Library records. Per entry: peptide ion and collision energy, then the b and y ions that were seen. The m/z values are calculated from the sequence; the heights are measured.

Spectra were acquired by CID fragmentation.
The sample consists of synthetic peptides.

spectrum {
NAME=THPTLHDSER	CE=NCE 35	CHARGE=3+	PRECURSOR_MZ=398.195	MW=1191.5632
(120.061, 1) [b2++];(175.119, 1) [y1+];(196.100, 1) [y3++];(219.111, 1) [b4++];(239.114, 20) [b2+];(304.162, 1) [y2+];(322.143, 2) [y5++];(336.167, 1) [b3+];
(344.182, 3) [b6++];(378.685, 1) [y6++];(391.194, 2) [y3+];(401.696, 1) [b7++];(429.209, 1) [y7++];(437.214, 1) [b4+];(445.212, 1) [b8++];(477.736, 100) [y8++];
(506.221, 4) [y4+];(546.265, 1) [y9++];(550.298, 1) [b5+];(643.279, 2) [y5+];(687.357, 1) [b6+];(756.363, 1) [y6+];(802.384, 1) [b7+];(857.411, 1) [y7+]
}

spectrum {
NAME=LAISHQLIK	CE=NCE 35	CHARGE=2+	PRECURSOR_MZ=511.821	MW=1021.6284
(147.113, 2) [y1+];(185.128, 11) [b2+];(251.173, 1) [y4++];(260.197, 5) [y2+];(298.213, 3) [b3+];(319.703, 8) [y5++];(325.685, 1) [b6++];(363.219, 11) [y6++];
(373.281, 4) [y3+];(382.227, 1) [b7++];(385.245, 3) [b4+];(419.761, 100) [y7++];(438.769, 3) [b8++];(455.279, 44) [y8++];(501.340, 10) [y4+];(522.303, 3) [b5+];
(638.398, 25) [y5+];(650.362, 6) [b6+];(725.430, 70) [y6+];(763.446, 17) [b7+];(838.515, 36) [y7+];(876.530, 28) [b8+];(909.552, 4) [y8+]
}

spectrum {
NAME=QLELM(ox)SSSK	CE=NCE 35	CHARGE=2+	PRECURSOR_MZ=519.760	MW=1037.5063
(147.113, 1) [y1+];(204.608, 1) [y4++];(234.145, 15) [y2+];(242.150, 13) [b2+];(278.126, 3) [y5++];(321.177, 20) [y3+];(334.668, 9) [y6++];(371.193, 10) [b3+];
(399.189, 26) [y7++];(408.209, 100) [y4+];(455.731, 11) [y8++];(484.277, 14) [b4+];(555.244, 73) [y5+];(631.312, 6) [b5+];(668.328, 62) [y6+];(718.344, 3) [b6+];
(797.371, 44) [y7+];(805.376, 2) [b7+];(892.408, 10) [b8+];(910.455, 3) [y8+]
}

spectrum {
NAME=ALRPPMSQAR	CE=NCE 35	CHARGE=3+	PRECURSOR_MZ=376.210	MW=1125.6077
(123.582, 1) [y2++];(171.118, 2) [b3++];(175.119, 3) [y1+];(185.128, 10) [b2+];(187.611, 1) [y3++];(219.645, 1) [b4++];(231.127, 7) [y4++];(246.156, 5) [y2+];
(268.171, 10) [b5++];(296.647, 2) [y5++];(333.691, 20) [b6++];(341.230, 8) [b3+];(345.174, 2) [y6++];(374.215, 1) [y3+];(377.207, 1) [b7++];(393.700, 6) [y7++];
(438.282, 3) [b4+];(441.237, 4) [b8++];(461.247, 34) [y4+];(471.751, 100) [y8++];(476.755, 13) [b9++];(528.293, 13) [y9++];(535.335, 1) [b5+];(592.287, 2) [y5+];
(666.376, 5) [b6+];(689.340, 1) [y6+];(753.408, 1) [b7+];(786.393, 1) [y7+]
}

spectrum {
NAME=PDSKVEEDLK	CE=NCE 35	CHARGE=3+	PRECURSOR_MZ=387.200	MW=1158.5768
(147.113, 4) [y1+];(188.116, 1) [y3++];(213.087, 4) [b2+];(214.611, 1) [b4++];(260.197, 60) [y2+];(264.145, 1) [b5++];(300.119, 1) [b3+];(317.158, 1) [y5++];
(328.666, 1) [b6++];(366.692, 2) [y6++];(375.224, 2) [y3+];(393.187, 1) [b7++];(428.214, 2) [b4+];(430.740, 1) [y7++];(450.701, 100) [b8++];(474.256, 6) [y8++];
(504.266, 1) [y4+];(507.243, 2) [b9++];(527.282, 1) [b5+];(531.769, 12) [y9++];(633.309, 1) [y5+];(656.325, 1) [b6+];(732.377, 1) [y6+];(785.368, 1) [b7+];
(900.395, 1) [b8+]
}

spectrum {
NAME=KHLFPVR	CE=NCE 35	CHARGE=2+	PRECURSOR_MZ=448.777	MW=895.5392
(175.119, 1) [y1+];(263.660, 1) [b4++];(266.161, 2) [b2+];(274.187, 1) [y2+];(312.187, 1) [b5++];(316.200, 1) [y5++];(371.240, 2) [y3+];(379.245, 1) [b3+];
(384.729, 100) [y6++];(518.309, 7) [y4+];(526.314, 1) [b4+];(623.366, 1) [b5+];(631.393, 10) [y5+];(722.435, 1) [b6+];(768.452, 7) [y6+]
}

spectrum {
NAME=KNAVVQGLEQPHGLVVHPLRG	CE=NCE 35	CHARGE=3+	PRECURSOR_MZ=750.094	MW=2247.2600
(232.140, 1) [y2+];(243.145, 3) [b2+];(290.172, 1) [y5++];(314.182, 4) [b3+];(345.224, 5) [y3+];(349.203, 1) [b7++];(389.240, 1) [y7++];(413.251, 6) [b4+];
(442.277, 31) [y4+];(470.267, 4) [b9++];(474.293, 4) [y9++];(512.319, 18) [b5+];(534.296, 4) [b10++];(579.336, 35) [y5+];(591.349, 18) [y11++];(640.378, 16) [b6+];
(651.352, 18) [b12++];(655.378, 19) [y12++];(678.405, 28) [y6+];(679.862, 19) [b13++];(697.399, 11) [b7+];(736.404, 21) [b14++];(776.441, 11) [y14++];(777.473, 28) [y7+];
(785.939, 22) [b15++];(804.952, 54) [y15++];(810.483, 9) [b8+];(835.473, 17) [b16++];(868.981, 18) [y16++];(890.557, 15) [y8+];(904.002, 24) [b17++];(918.516, 90) [y17++];
(939.526, 13) [b9+];(947.578, 37) [y9+];(952.529, 4) [b18++];(968.050, 40) [y18++];(1003.568, 51) [y19++];(1009.071, 3) [b19++];(1060.590, 100) [y20++];(1067.584, 18) [b10+];
(1084.637, 6) [y10+];(1164.637, 2) [b11+];(1181.690, 21) [y11+];(1301.696, 2) [b12+];(1309.749, 5) [y12+];(1358.718, 1) [b13+];(1438.791, 1) [y13+];(1471.802, 1) [b14+];
(1551.875, 1) [y14+];(1570.870, 1) [b15+];(1608.897, 1) [y15+];(1836.024, 1) [y17+]
}

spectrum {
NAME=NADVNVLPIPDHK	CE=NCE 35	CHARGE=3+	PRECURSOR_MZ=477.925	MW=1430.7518
(147.113, 1) [y1+];(186.087, 17) [b2+];(200.103, 1) [y3++];(248.629, 2) [y4++];(284.172, 4) [y2+];(301.114, 3) [b3+];(305.171, 1) [y5++];(353.698, 29) [y6++];
(399.199, 1) [y3+];(400.183, 3) [b4+];(410.240, 12) [y7++];(496.251, 16) [y4+];(514.226, 4) [b5+];(516.795, 12) [y9++];(566.330, 19) [y10++];(613.294, 52) [b6+];
(623.843, 100) [y11++];(643.330, 1) [b12++];(659.362, 24) [y12++];(706.388, 89) [y6+];(726.378, 8) [b7+];(819.472, 3) [y7+];(823.431, 1) [b8+];(918.541, 1) [y8+];
(936.515, 1) [b9+];(1032.584, 1) [y9+];(1033.568, 1) [b10+];(1148.595, 1) [b11+]
}

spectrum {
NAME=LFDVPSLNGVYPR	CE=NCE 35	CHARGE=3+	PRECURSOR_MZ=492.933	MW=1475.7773
(175.119, 4) [y1+];(218.121, 3) [y3++];(261.160, 15) [b2+];(267.655, 5) [y4++];(272.172, 8) [y2+];(296.166, 9) [y5++];(353.188, 14) [y6++];(376.187, 10) [b3+];
(409.730, 2) [y7++];(435.235, 100) [y3+];(453.246, 3) [y8++];(475.255, 53) [b4+];(501.772, 12) [y9++];(534.303, 15) [y4+];(551.306, 6) [y10++];(572.308, 4) [b5+];
(591.325, 35) [y5+];(608.820, 23) [y11++];(659.340, 2) [b6+];(682.354, 5) [y12++];(705.368, 10) [y6+];(772.424, 4) [b7+];(818.452, 1) [y7+];(886.467, 1) [b8+];
(905.484, 1) [y8+];(943.488, 1) [b9+];(1002.537, 1) [y9+];(1042.557, 1) [b10+]
}

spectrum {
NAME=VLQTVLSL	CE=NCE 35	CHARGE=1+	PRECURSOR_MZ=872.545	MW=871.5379
(332.218, 1) [y3+];(341.218, 9) [b3+];(431.286, 1) [y4+];(442.266, 9) [b4+];(532.334, 5) [y5+];(541.334, 73) [b5+];(654.419, 100) [b6+];(660.393, 8) [y6+];
(741.451, 68) [b7+];(773.477, 1) [y7+]
}

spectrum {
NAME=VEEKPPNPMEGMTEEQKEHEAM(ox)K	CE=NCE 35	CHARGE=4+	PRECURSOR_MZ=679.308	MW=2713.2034
(183.096, 1) [y3++];(211.100, 1) [y5+++];(229.118, 9) [b2+];(254.115, 1) [y6+++];(292.158, 1) [b5++];(294.148, 1) [y2+];(316.147, 1) [y5++];(339.499, 1) [y8+++];
(358.161, 2) [b3+];(365.185, 1) [y3+];(380.668, 1) [y6++];(382.513, 1) [y9+++];(397.706, 3) [b7++];(425.528, 1) [y10+++];(446.232, 9) [b8++];(459.210, 1) [y11+++];
(486.256, 1) [b4+];(494.228, 1) [y4+];(502.890, 2) [y12+++];(511.752, 3) [b9++];(521.897, 65) [y13+++];(564.912, 3) [y14+++];(573.266, 3) [y9++];(576.274, 3) [b10++];
(583.309, 1) [b5+];(604.784, 3) [b11++];(608.592, 2) [y15+++];(631.287, 3) [y5+];(637.788, 4) [y10++];(640.943, 45) [y16+++];(670.305, 30) [b12++];(688.312, 4) [y11++];
(695.315, 1) [b18+++];(711.308, 1) [y18+++];(741.002, 2) [b19+++];(743.659, 29) [y19+++];(753.832, 2) [y12++];(760.329, 3) [y6+];(782.343, 16) [y13++];(784.016, 2) [b20+++];
(785.350, 1) [b14++];(786.357, 12) [y20+++];(794.404, 14) [b7+];(807.695, 1) [b21+++];(829.371, 100) [y21+++];(846.864, 40) [y14++];(856.707, 3) [b22+++];(872.386, 21) [y22+++];
(888.424, 2) [y7+];(891.457, 1) [b8+];(912.384, 3) [y15++];(960.910, 17) [y16++];(977.948, 1) [b17++];(1016.483, 1) [y8+];(1017.932, 1) [y17++];(1022.498, 1) [b9+];
(1042.469, 1) [b18++];(1066.458, 2) [y18++];(1114.985, 15) [y19++];(1145.526, 1) [y9+];(1151.540, 1) [b10+];(1175.520, 1) [b20++];(1208.562, 1) [b11+];(1440.650, 1) [b13+]
}

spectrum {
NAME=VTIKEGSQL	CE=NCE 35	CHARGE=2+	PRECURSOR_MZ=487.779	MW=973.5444
(201.123, 41) [b2+];(260.160, 3) [y2+];(286.176, 1) [b5++];(314.207, 2) [b3+];(314.687, 2) [b6++];(331.179, 1) [y6++];(347.193, 5) [y3+];(358.203, 1) [b7++];
(387.721, 10) [y7++];(422.232, 54) [b8++];(438.245, 10) [y8++];(442.302, 5) [b4+];(533.257, 10) [y5+];(571.345, 6) [b5+];(628.366, 8) [b6+];(661.352, 37) [y6+];
(715.398, 12) [b7+];(774.436, 100) [y7+];(843.457, 30) [b8+];(875.483, 11) [y8+]
}